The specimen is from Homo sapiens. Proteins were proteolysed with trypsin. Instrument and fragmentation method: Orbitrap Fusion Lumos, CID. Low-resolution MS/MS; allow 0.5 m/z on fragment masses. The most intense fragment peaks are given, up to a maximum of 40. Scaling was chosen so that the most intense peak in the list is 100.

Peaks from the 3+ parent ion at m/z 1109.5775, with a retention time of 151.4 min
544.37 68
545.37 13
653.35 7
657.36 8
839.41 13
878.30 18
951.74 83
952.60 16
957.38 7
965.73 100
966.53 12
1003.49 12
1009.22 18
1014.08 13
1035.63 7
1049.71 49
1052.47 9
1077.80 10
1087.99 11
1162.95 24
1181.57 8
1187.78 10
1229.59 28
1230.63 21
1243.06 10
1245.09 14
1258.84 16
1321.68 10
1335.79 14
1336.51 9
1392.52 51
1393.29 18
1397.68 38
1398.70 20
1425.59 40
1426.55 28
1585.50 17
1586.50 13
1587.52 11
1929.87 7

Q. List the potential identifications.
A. (+229.16)-EFFWNVEEDFK(+229.16)PAPEC(+57.02)WIPAK(+229.16), probability 0.99

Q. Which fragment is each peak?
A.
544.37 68 y3
545.37 13 y3 13C
653.35 7 b3
657.36 8 y4
839.41 13 b4
878.30 18 y11++
951.74 83 y12++
952.60 16 ?
957.38 7 ?
965.73 100 b11++
966.53 12 ?
1003.49 12 y6
1009.22 18 y13++
1014.08 13 b12++
1035.63 7 b6-NH3
1049.71 49 b13++
1052.47 9 b6
1077.80 10 ?
1087.99 11 ?
1162.95 24 b15++
1181.57 8 b7
1187.78 10 y16++
1229.59 28 y8
1230.63 21 y8 13C
1243.06 10 b16++
1245.09 14 y17++
1258.84 16 ?
1321.68 10 ?
1335.79 14 b17++
1336.51 9 ?
1392.52 51 b18++
1393.29 18 ?
1397.68 38 y10
1398.70 20 y10 13C
1425.59 40 b9
1426.55 28 b9 13C
1585.50 17 ?
1586.50 13 ?
1587.52 11 ?
1929.87 7 b11